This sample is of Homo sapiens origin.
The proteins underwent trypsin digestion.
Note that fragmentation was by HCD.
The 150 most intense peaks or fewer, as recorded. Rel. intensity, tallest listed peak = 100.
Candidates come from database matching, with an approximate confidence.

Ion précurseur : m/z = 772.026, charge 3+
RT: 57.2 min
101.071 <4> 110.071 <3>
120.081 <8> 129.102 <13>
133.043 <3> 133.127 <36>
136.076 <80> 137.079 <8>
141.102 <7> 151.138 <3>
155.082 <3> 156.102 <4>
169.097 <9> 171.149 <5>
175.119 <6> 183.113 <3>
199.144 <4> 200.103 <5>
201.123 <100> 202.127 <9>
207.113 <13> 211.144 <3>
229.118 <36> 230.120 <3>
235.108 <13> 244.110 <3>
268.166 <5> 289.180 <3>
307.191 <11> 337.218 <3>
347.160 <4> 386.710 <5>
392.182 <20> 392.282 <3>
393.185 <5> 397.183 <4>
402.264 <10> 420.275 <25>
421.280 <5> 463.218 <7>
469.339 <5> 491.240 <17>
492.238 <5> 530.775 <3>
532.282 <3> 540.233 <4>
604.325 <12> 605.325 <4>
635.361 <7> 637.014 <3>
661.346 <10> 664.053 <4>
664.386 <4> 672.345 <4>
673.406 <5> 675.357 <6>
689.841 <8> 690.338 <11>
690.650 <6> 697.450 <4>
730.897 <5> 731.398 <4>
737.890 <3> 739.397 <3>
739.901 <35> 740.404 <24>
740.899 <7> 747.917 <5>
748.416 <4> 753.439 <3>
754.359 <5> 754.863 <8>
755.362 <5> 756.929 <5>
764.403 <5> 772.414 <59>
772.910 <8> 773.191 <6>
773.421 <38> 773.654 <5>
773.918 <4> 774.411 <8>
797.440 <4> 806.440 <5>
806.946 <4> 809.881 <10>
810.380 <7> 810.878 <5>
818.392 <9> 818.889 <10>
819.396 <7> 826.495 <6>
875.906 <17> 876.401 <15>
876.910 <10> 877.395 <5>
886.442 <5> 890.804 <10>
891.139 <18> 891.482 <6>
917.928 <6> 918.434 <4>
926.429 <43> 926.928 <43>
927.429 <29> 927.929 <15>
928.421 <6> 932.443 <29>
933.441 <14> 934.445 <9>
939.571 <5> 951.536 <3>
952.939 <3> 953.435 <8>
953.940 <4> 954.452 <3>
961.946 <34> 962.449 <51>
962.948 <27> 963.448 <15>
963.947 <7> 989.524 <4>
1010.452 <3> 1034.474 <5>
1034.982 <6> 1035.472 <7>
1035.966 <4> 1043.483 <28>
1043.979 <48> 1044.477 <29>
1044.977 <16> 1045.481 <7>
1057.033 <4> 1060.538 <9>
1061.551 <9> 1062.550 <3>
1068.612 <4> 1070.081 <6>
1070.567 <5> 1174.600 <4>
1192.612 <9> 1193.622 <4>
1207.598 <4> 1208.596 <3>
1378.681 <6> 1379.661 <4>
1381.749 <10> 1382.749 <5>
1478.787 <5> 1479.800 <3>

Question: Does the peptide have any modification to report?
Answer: Yes, it has carbamidomethylation on C13 and carbamidomethylation on C18.

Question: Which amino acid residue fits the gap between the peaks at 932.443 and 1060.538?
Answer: gap=128.095; residue=lysine (K); residue mass=128.095

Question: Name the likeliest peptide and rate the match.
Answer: {"DIYATDQEGNFKC[Carbamidomethyl]PALGC[Carbamidomethyl]VR": 0.99}

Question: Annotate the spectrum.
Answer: 101.071 (imm(Q)), 120.081 (imm(F)), 133.043 (imm(C(cam))), 136.076 (imm(Y)), 137.079 (imm(Y) isotope), 141.102 (int(PA-CO)), 169.097 (int(PA)), 175.119 (y1), 201.123 (a2), 202.127 (a2 isotope), 207.113 (int(YA-CO)), 229.118 (b2), 230.120 (b2 isotope), 235.108 (int(YA)), 386.710 (y7²⁺), 392.182 (b3), 393.185 (b3 isotope), 463.218 (b4), 491.240 (y4), 530.775 (y9²⁺), 604.325 (y5), 605.325 (y5 isotope), 675.357 (y6), 689.841 (y12²⁺), 690.338 (y12²⁺ isotope), 754.359 (y13²⁺), 754.863 (y13²⁺ isotope), 755.362 (y13²⁺ 2nd isotope), 809.881 (y14-NH3²⁺), 810.380 (y14-NH3²⁺ isotope), 810.878 (y14-NH3²⁺ 2nd isotope), 818.392 (y14²⁺), 818.889 (y14²⁺ isotope), 819.396 (y14²⁺ 2nd isotope), 875.906 (y15²⁺), 876.401 (y15²⁺ isotope), 876.910 (y15²⁺ 2nd isotope), 926.429 (y16²⁺), 926.928 (y16²⁺ isotope), 927.429 (y16²⁺ 2nd isotope), 927.929 (y16²⁺ 3rd isotope), 932.443 (y8), 933.441 (y8 isotope), 934.445 (y8 2nd isotope), 952.939 (y17-H2O²⁺), 953.435 (y17-NH3²⁺), 953.940 (y17-NH3²⁺ isotope), 961.946 (y17²⁺), 962.449 (y17²⁺ isotope), 962.948 (y17²⁺ 2nd isotope), 963.448 (y17²⁺ 3rd isotope), 1034.474 (y18-H2O²⁺), 1034.982 (y18-H2O²⁺ isotope), 1043.483 (y18²⁺), 1043.979 (y18²⁺ isotope), 1044.477 (y18²⁺ 2nd isotope), 1044.977 (y18²⁺ 3rd isotope), 1060.538 (y9), 1207.598 (y10), 1208.596 (y10 isotope), 1378.681 (y12)